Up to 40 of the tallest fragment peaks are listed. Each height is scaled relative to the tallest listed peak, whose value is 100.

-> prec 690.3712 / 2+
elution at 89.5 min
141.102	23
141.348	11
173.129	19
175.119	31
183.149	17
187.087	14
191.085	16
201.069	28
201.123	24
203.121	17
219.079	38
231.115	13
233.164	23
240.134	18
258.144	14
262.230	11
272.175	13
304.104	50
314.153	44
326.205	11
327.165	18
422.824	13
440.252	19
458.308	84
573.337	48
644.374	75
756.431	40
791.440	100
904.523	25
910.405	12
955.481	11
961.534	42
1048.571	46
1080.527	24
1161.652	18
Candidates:
- MSLSGLFAN[Deamidated]AVLR | 99%
Calculated mass: 1378.7279 Da | Intensity explained: 66% | Backbone bonds with an ion: 9 of 12 | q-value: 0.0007 | Measured neutral mass: 1378.728 Da | Residues the ladder does not order: M1-S2, A10-L12
Fragment matches:
ion	m/z
y1	175.119
y4	458.308
y5	573.337
y6	644.374
y7	791.440
y8	904.523
y9	961.534
y10	1048.571
y11	1161.652
b2	219.079
b2-H2O	201.069
b3-H2O	314.153
a2	191.085
int(SL-CO)	173.129
int(SL)	201.123
int(LSG-H2O)	240.134
int(LSG)	258.144

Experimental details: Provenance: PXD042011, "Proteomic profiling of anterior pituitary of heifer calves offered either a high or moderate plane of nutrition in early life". The sample was obtained from Bos taurus. Recorded for this sample: material: anterior pituitary; time: 21 weeks of age. Digestion protease: trypsin. Acquisition: HCD on Q Exactive HF.